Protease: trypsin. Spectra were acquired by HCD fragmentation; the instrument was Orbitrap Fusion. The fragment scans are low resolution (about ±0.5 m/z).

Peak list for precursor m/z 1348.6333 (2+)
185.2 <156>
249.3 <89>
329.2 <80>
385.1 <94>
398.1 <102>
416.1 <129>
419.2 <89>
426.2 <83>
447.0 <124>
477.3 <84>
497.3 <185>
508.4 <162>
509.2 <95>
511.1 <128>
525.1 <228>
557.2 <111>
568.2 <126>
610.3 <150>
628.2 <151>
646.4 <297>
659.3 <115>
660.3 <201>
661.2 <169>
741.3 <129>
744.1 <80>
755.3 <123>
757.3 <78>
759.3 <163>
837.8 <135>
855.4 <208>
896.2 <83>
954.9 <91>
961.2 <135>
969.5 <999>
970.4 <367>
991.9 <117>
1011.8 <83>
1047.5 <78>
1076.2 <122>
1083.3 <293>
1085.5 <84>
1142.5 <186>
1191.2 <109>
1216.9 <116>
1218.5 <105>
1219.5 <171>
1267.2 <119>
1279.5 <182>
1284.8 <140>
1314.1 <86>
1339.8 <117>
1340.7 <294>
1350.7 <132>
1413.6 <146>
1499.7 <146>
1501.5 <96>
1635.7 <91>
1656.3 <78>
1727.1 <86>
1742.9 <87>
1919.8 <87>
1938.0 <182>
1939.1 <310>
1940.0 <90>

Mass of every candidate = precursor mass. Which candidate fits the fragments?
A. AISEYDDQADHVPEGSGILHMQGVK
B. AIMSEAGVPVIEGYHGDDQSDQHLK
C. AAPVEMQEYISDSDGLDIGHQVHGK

Answer: B

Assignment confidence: 0.99
Peak assignments: 525.1 (y4), 855.4 (y7), 1085.5 (y9), 1142.5 (y10), 1279.5 (y11), 1499.7 (y13), 1938.0 (y17), 969.5 (y17++), 1047.5 (y19++), 1083.3 (y20++), 1191.2 (y22++), 185.2 (b2), 660.3 (b7), 759.3 (b8), 1919.8 (y17-H2O), 385.1 (b4-H2O), 741.3 (b8-H2O), 1339.8 (p-H2O++)